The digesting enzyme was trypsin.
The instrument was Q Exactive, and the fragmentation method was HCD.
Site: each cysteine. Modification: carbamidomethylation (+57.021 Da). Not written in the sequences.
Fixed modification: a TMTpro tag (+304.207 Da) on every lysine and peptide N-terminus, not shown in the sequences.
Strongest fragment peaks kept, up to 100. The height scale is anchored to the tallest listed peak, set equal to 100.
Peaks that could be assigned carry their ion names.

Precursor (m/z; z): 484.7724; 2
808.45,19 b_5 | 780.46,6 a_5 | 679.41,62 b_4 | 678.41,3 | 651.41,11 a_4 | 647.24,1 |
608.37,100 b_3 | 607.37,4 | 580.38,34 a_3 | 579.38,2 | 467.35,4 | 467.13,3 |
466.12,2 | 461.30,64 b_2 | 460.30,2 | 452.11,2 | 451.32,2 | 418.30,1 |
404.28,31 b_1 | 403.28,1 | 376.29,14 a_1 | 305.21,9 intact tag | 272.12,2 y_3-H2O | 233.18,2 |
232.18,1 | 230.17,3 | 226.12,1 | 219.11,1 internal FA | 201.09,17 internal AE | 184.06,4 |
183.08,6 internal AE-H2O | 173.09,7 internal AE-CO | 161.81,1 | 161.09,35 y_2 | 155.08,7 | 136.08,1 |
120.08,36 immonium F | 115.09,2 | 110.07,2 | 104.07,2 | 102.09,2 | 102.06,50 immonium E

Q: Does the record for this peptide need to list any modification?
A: No reportable modification.

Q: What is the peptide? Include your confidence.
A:
1. VGFAEAA (fairly confident, 90%)